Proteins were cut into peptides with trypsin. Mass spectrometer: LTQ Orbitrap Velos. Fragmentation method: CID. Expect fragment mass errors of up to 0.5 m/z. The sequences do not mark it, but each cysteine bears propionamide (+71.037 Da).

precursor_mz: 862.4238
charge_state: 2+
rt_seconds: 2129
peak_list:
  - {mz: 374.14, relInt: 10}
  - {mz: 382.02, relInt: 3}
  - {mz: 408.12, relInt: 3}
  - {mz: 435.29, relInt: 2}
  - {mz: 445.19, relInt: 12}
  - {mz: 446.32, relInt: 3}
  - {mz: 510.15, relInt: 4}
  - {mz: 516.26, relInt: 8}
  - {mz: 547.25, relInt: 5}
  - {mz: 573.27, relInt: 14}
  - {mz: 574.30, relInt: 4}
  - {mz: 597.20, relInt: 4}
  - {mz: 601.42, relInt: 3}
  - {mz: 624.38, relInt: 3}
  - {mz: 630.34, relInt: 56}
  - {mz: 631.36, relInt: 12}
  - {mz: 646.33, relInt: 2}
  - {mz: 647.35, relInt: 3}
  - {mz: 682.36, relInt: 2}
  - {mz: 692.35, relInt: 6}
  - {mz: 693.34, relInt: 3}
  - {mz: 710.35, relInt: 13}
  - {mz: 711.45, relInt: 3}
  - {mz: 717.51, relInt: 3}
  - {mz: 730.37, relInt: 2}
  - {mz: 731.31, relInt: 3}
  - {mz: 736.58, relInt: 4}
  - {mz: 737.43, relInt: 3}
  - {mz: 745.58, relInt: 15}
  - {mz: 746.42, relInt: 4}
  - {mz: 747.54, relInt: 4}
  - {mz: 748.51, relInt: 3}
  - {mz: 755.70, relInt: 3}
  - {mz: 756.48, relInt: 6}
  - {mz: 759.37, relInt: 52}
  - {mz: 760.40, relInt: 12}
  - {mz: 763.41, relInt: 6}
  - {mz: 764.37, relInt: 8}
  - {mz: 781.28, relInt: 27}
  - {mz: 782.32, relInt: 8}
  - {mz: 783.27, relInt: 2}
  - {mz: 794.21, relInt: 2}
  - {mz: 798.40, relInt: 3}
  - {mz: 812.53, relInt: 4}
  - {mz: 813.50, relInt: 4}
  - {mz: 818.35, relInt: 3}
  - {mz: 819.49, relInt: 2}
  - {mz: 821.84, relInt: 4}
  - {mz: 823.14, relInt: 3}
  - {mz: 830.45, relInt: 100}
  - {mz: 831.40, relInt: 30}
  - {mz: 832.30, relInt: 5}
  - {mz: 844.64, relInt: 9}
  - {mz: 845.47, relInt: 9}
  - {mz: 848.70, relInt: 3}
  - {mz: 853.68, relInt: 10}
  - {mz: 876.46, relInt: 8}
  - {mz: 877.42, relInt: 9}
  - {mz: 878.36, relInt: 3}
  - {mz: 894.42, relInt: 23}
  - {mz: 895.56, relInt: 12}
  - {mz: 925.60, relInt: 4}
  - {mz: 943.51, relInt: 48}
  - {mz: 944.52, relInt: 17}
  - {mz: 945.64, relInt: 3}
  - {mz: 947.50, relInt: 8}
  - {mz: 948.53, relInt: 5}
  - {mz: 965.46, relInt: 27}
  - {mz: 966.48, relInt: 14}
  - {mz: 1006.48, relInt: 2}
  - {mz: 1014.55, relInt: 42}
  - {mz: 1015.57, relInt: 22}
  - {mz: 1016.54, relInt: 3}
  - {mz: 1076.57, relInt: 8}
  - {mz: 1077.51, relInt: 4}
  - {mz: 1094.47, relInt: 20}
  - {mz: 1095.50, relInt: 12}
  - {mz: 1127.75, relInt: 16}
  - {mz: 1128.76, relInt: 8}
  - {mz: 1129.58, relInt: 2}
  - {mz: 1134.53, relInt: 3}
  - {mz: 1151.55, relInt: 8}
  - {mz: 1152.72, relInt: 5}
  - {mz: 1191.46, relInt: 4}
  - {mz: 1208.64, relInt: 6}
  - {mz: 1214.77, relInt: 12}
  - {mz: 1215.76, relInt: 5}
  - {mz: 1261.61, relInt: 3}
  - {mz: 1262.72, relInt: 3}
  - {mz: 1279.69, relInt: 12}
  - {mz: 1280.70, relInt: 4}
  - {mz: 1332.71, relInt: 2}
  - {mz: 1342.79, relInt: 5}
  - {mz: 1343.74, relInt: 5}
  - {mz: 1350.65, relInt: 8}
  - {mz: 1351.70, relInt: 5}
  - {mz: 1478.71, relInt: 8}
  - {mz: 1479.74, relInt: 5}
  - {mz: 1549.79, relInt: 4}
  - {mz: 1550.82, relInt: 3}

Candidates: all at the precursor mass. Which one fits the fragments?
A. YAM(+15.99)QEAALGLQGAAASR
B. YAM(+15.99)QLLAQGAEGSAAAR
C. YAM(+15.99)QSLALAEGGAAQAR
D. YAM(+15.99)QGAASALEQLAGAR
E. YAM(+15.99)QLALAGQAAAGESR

Choice C (YAM(+15.99)QSLALAEGGAAQAR). Totals of matched b and y ions: 12 for A, 9 for B, 27 for C, 11 for D and 10 for E.

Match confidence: almost certain, 99%
Peak identities:
374.14: y3
445.19: y4
446.32: y4 iso1
510.15: b4
516.26: y5
573.27: y6
574.30: y6 iso1
597.20: b5
630.34: y7
631.36: y7 iso1
682.36: a6
692.35: b6-H2O
710.35: b6
711.45: b6 iso1
745.58: y15 2+
759.37: y8
760.40: y8 iso1
763.41: b7-H2O
764.37: b7-NH3
781.28: b7
782.32: b7 iso1
830.45: y9
831.40: y9 iso1
853.68: precursor-H2O 2+
876.46: b8-H2O
877.42: b8-NH3
878.36: b8-NH3 iso1
894.42: b8
895.56: b8 iso1
943.51: y10
944.52: y10 iso1
947.50: b9-H2O
965.46: b9
966.48: b9 iso1
1014.55: y11
1015.57: y11 iso1
1076.57: b10-H2O
1094.47: b10
1095.50: b10 iso1
1127.75: y12
1128.76: y12 iso1
1134.53: b11-NH3
1151.55: b11
1152.72: b11 iso1
1191.46: b12-NH3
1208.64: b12
1214.77: y13
1215.76: y13 iso1
1261.61: b13-H2O
1279.69: b13
1280.70: b13 iso1
1332.71: b14-H2O
1342.79: y14
1343.74: y14 iso1
1350.65: b14
1351.70: b14 iso1
1478.71: b15
1479.74: b15 iso1
1549.79: b16
1550.82: b16 iso1